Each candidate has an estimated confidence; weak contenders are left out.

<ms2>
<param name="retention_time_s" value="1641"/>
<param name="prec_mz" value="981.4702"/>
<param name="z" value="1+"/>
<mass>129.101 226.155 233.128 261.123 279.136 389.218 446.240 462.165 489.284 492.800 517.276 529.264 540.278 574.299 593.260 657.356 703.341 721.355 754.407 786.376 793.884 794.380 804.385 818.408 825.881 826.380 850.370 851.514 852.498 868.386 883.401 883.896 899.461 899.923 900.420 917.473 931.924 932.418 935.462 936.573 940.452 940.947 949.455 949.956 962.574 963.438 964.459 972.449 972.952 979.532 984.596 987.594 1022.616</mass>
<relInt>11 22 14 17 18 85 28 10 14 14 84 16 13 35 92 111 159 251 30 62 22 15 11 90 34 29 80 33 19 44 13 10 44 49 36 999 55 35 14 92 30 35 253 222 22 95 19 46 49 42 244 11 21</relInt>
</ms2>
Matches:
1) YPKGAGEM[+15.9949]L - confident, 99%
Mods: oxidation on M8
Chemical formula: C43H68N10O14S
Mass error: -0.8 ppm
Share of listed intensity explained: 56%
Cleavages seen: 8 of 8
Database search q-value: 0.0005
From protein: Anaphase-promoting complex subunit 16 (ANAPC16, Q96DE5)
Protein positions: 38-46
Organism: Homo sapiens
Measured neutral mass: 980.463 Da
Stretches of unproven order: none
Fragment ions: 917.473 = prec-CH4SO, 721.355 = y7, 703.341 = b7, 657.356 = y7-CH4SO, 593.260 = y6, 818.408 = y8, 389.218 = b3, 517.276 = b5, 850.370 = b8, 786.376 = b8-CH4SO, 574.299 = b6, 754.407 = y8-CH4SO, 446.240 = b4, 279.136 = y2, 261.123 = b2, 529.264 = y6-CH4SO, 489.284 = a5, 233.128 = a2, 540.278 = int PKGAGE

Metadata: Origin (species): Homo sapiens. Protease: none. Which instrument? Q Exactive.